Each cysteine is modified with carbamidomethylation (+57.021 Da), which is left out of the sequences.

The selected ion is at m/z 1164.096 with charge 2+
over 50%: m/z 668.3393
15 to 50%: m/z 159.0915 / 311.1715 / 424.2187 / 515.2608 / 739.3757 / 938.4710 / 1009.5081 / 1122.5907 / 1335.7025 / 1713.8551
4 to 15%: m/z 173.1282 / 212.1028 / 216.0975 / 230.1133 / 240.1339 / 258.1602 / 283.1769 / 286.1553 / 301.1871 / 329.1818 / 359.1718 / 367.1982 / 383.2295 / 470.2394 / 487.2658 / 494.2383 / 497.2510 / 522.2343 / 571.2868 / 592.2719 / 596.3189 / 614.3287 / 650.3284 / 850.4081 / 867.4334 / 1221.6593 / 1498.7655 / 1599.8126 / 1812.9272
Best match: AGTVWVNTYNVLAAQAPFGGYK
Certainty: 99%
Formula: C109H159N27O30
Monoisotopic mass: 2326.1746 Da
Intensity explained: 91%
Backbone bonds with an ion: 17 of 21
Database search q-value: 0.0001
Stretches of unproven order: A1-T3, G20-K22
Ions assigned: 159.0915 (immonium W) | 212.1028 (b3-H2O) | 216.0975 (internal NT) | 230.1133 (b3) | 258.1602 (internal VW-CO) | 286.1553 (internal VW) | 301.1871 (a4) | 311.1715 (b4-H2O) | 329.1818 (b4) | 359.1718 (internal PFGG) | 367.1982 (y3) | 424.2187 (y4) | 487.2658 (a5) | 497.2510 (b5-H2O) | 515.2608 (b5) | 522.2343 (internal PFGGY) | 571.2868 (y5) | 596.3189 (b6-H2O) | 614.3287 (b6) | 668.3393 (y6) | 739.3757 (y7) | 850.4081 (y8-NH3) | 867.4334 (y8) | 938.4710 (y9) | 1009.5081 (y10) | 1122.5907 (y11) | 1221.6593 (y12) | 1335.7025 (y13) | 1498.7655 (y14) | 1599.8126 (y15) | 1713.8551 (y16) | 1812.9272 (y17)

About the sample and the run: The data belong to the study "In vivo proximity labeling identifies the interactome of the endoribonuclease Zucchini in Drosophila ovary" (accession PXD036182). Source species: Drosophila melanogaster. Sample details: material: ovary; genotype: transgenic Zucchini-TurboID; treatment: bait: Zucchini-TurboID; extract: streptavidin-enriched biotinylated peptides. For digestion, trypsin was used. Fragment spectra were generated by HCD and measured on Orbitrap Eclipse.